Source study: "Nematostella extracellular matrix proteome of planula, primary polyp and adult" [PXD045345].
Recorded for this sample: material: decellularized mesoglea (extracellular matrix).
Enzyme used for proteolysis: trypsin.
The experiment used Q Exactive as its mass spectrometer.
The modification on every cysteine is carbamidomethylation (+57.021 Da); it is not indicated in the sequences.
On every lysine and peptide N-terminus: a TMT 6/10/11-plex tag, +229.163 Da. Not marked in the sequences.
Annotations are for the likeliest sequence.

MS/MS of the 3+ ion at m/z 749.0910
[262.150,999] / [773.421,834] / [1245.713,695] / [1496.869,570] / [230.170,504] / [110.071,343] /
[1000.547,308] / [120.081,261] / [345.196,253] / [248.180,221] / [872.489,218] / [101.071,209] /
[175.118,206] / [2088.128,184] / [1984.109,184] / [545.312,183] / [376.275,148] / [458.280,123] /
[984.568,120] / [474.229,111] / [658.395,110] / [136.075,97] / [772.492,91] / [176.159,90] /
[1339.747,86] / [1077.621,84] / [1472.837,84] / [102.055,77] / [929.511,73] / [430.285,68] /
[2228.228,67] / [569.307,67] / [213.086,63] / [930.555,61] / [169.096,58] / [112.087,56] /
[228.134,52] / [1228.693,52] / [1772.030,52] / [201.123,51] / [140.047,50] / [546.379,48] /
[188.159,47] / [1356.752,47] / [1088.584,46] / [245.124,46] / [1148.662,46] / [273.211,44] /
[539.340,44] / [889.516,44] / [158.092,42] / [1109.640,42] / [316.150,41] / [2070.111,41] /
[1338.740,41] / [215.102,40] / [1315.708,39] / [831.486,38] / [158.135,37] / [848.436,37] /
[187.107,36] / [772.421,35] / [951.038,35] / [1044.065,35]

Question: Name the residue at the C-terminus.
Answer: That is arginine (R).

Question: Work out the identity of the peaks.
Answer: 175.12: y1 +R, 262.15: y2 +S, 474.23: y4 +PD, 831.49: y5 +K, 930.56: y6 +V, 1077.62: y7 +F, 1148.66: y8 +A, 1245.71: y9 +P, 1472.84: y11 +VQ, 951.04: y15++, 345.20: b1 +D, 458.28: b2 +I, 545.31: b3 +S, 658.40: b4 +I, 773.42: b5 +D, 872.49: b6 +V, 1000.55: b7 +Q, 1315.71: b10 +PAF, 1772.03: b12 +VK, 1984.11: b14 +PD, 158.09: y1-NH3, 245.12: y2-NH3, 1228.69: y9-NH3, 1356.75: y10-NH3, 430.29: a2, 169.10: PA internal, 187.11: DV-CO internal, 201.12: IS internal, 213.09: PD internal, 215.10: DV internal, 228.13: VQ internal, 316.15: SID internal, 772.49: PAFVK internal, 101.07: immonium Q, 112.09: immonium R-NH3, 120.08: immonium F, 230.17: tag ion

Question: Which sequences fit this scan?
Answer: DISIDVQPAFVKPDSR
Reliability: near certain, 99%

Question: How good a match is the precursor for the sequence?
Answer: The mass error is -0.4 ppm, as the calculated m/z is 749.0913.

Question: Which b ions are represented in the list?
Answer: b1, b2, b3, b4, b5, b6, b7, b10, b12 and b14.

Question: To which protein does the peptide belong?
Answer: Mab21-like 3 (NEMVEDRAFT_v1g246073, A7SLQ5), residues 252 to 267.